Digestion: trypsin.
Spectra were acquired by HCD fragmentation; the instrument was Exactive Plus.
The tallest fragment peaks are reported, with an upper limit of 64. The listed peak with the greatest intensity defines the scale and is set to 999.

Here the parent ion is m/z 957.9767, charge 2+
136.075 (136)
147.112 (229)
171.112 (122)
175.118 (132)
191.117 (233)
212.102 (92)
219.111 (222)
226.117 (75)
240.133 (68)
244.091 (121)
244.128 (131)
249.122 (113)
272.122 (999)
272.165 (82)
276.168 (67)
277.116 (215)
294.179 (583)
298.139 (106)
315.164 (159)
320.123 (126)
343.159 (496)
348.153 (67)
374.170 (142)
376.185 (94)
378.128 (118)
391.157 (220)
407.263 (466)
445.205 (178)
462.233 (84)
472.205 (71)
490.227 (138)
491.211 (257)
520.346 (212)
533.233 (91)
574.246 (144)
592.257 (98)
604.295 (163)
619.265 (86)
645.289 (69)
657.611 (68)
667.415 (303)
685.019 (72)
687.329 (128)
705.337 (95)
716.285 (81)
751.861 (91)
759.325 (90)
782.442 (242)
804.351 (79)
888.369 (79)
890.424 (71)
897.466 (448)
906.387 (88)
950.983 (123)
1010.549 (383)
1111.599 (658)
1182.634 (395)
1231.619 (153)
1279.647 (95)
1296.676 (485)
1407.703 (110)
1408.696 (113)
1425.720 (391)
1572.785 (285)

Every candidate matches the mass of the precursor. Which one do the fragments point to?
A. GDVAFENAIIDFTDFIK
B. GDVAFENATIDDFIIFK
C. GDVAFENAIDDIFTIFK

The answer is B. Matched b and y ion counts: 12 for A, 18 for B and 13 for C.

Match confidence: 99%
Labelled peaks: 272.122 -> b3+ | 1111.599 -> y9+ | 294.179 -> y2+ | 343.159 -> b4+ | 1296.676 -> y11+ | 407.263 -> y3+ | 897.466 -> y7+ | 1182.634 -> y10+ | 1425.720 -> y12+ | 1010.549 -> y8+ | 667.415 -> y5+ | 1572.785 -> y13+ | 491.211 -> internal-IDDF | 782.442 -> y6+ | 191.117 -> internal-AF-CO | 147.112 -> y1+ | 219.111 -> internal-AF | 391.157 -> internal-FEN | 277.116 -> internal-FE | 520.346 -> y4+ | 315.164 -> a4+ | 490.227 -> b5+ | 244.128 -> a3+ | 171.112 -> internal-VA | 244.091 -> internal-EN | 378.128 -> internal-DDF | 249.122 -> internal-FE-CO | 1408.696 -> y12-NH3+ | 1407.703 -> y12-H2O+ | 1279.647 -> y11-NH3+ | 376.185 -> internal-DFI | 619.265 -> b6+ | 462.233 -> a5+ | 716.285 -> b7-NH3+ | 804.351 -> b8+ | 888.369 -> b9-NH3+ | 348.153 -> internal-AFE | 276.168 -> y2-H2O+